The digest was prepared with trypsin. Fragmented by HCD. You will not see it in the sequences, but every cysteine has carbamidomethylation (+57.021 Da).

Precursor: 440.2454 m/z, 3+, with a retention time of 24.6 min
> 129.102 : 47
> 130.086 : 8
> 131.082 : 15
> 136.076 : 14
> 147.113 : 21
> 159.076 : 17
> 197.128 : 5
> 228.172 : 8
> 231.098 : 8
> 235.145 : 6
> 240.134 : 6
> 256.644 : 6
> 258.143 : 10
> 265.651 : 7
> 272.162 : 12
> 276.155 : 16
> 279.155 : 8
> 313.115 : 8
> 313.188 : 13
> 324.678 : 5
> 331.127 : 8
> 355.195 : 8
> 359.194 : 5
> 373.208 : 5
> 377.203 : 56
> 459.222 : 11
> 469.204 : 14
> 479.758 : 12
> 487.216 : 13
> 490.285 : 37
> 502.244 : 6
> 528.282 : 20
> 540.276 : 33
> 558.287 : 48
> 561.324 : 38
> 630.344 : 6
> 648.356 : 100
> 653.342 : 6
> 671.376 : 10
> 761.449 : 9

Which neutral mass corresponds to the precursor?
1317.714 Da. Working: subtract the proton mass 1.00728 from the m/z, then multiply by 3.

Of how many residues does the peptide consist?
Residues: 13.

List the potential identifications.
* VKGDGTISAITEK (99%)

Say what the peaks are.
147.113 y1, 276.155 y2, 377.203 y3, 490.285 y4, 561.324 y5, 648.356 y6, 324.678 y6^2+, 761.449 y7, 228.172 b2, 558.287 b6, 671.376 b7, 129.102 y1-H2O, 130.086 y1-NH3, 258.143 y2-H2O, 359.194 y3-H2O, 272.162 y5-H2O^2+, 630.344 y6-H2O, 540.276 b6-H2O, 131.082 internal-GT-CO, 159.076 internal-GT, 231.098 internal-TE, 331.127 internal-GDGT, 373.208 internal-TISA

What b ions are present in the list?
b2, b6 and b7.